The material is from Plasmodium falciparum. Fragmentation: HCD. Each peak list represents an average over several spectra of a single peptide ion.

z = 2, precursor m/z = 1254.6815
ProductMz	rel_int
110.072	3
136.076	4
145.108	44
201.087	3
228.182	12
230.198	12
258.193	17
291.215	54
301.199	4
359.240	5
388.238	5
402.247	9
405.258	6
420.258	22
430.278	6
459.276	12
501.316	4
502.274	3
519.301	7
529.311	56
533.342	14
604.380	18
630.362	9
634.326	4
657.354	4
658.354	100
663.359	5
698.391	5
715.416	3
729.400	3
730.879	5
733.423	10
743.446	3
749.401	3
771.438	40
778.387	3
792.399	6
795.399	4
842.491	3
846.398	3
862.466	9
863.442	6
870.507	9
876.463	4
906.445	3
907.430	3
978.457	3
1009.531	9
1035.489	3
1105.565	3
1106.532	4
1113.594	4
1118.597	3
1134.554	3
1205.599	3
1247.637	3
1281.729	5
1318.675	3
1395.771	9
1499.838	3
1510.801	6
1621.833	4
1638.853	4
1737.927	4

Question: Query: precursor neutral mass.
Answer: In daltons, 2507.348, from (m/z − 1.00728) × 2.

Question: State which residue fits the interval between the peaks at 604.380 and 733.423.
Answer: The spacing of 129.043 matches glutamate (E), whose residue mass is 129.043.

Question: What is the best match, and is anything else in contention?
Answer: (+144.10)-IEAAELVQDNK(+144.10)FEEALEK(+144.10) (firm, 99%)

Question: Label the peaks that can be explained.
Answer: tag ion = 145.108 | internal EA = 201.087 | a1 = 230.198 | b1 = 258.193 | y1 = 291.215 | a2 = 359.240 | y2-H2O = 402.247 | y2 = 420.258 | a3 = 430.278 | a4 = 501.316 | internal DNK(+144.10) = 502.274 | b4 = 529.311 | y3 = 533.342 | y4 = 604.380 | a5 = 630.362 | b5 = 658.354 | internal NK(+144.10)FE = 663.359 | y9++ = 698.391 | y5-H2O = 715.416 | y5 = 733.423 | a6 = 743.446 | b6 = 771.438 | y6 = 862.466 | b7 = 870.507 | y7 = 1009.531 | b9 = 1113.594 | y8 = 1281.729 | y9 = 1395.771 | b11 = 1499.838 | y10 = 1510.801 | y11-NH3 = 1621.833 | y11 = 1638.853 | y12 = 1737.927

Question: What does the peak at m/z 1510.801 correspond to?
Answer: What appears at m/z 1510.801 is y10, namely the last 10 residues (DNKFEEALEK), charge 1+.

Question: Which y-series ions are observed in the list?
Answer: y1, y2, y3, y4, y5, y6, y7, y8, y9, y10, y11 and y12.

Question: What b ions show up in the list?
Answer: b1, b4, b5, b6, b7, b9 and b11.